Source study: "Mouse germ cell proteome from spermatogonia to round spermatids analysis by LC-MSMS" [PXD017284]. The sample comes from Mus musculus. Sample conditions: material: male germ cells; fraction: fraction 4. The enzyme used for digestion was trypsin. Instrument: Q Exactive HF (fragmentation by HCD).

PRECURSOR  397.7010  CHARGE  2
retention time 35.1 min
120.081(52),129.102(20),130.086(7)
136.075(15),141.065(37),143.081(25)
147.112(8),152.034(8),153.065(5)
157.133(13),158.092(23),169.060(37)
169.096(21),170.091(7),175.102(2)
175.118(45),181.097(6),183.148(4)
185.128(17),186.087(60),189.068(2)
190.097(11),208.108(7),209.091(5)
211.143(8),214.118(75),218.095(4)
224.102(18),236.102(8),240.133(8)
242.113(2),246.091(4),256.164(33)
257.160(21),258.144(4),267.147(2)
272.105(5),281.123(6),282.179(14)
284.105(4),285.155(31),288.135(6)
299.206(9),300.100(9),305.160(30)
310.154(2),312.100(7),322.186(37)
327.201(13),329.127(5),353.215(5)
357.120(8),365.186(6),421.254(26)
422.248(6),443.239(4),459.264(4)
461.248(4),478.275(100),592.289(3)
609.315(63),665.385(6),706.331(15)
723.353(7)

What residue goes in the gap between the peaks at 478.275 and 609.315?
Gap: 131.040 | Match: methionine (M) | Residue mass: 131.040

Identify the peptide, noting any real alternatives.
ANMGVFR
Conf.: 0.99

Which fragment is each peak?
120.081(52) imm. F,129.102(20) none,130.086(7) none
136.075(15) none,141.065(37) none,143.081(25) none
147.112(8) none,152.034(8) none,153.065(5) none
157.133(13) none,158.092(23) a2,169.060(37) b2-NH3
169.096(21) none,170.091(7) none,175.102(2) none
175.118(45) y1,181.097(6) none,183.148(4) none
185.128(17) none,186.087(60) b2,189.068(2) internal MG
190.097(11) none,208.108(7) none,209.091(5) none
211.143(8) none,214.118(75) none,218.095(4) internal NM-CO
224.102(18) none,236.102(8) none,240.133(8) none
242.113(2) none,246.091(4) internal NM,256.164(33) none
257.160(21) none,258.144(4) none,267.147(2) none
272.105(5) none,281.123(6) none,282.179(14) none
284.105(4) none,285.155(31) none,288.135(6) internal MGV
299.206(9) none,300.100(9) b3-NH3,305.160(30) y5++
310.154(2) none,312.100(7) none,322.186(37) y2
327.201(13) none,329.127(5) none,353.215(5) none
357.120(8) b4-NH3,365.186(6) none,421.254(26) y3
422.248(6) none,443.239(4) none,459.264(4) none
461.248(4) y4-NH3,478.275(100) y4,592.289(3) y5-NH3
609.315(63) y5,665.385(6) none,706.331(15) y6-NH3
723.353(7) y6

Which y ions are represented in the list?
y1, y2, y3, y4, y5 and y6.

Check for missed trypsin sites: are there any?
None.

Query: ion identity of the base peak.
m/z 478.275, ion y4, the last 4 residues (GVFR), charge 1+.